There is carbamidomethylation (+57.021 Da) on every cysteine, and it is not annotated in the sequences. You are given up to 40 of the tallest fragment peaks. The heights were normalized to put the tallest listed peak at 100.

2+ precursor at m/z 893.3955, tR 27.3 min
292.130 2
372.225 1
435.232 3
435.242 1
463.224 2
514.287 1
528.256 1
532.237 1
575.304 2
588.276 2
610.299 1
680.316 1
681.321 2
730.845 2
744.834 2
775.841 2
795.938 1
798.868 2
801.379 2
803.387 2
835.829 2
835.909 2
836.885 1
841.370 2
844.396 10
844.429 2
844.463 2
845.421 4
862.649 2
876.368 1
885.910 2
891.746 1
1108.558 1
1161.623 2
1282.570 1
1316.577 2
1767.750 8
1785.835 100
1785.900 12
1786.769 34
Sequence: NWGAVVRS(ph)PEGT(ph)PQK
Confidence: about even, 60%
Identified fragments:
372.225 y3
528.256 b5
610.299 b6-17
844.396 precursor-98^2
1316.577 b12-98

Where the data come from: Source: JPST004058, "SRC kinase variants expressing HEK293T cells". Species sampled: Homo sapiens. The sample: strain: HEK293T; material: cell lysate; extract: TiO2 phosphopeptide enrichment. For digestion, trypsin was used.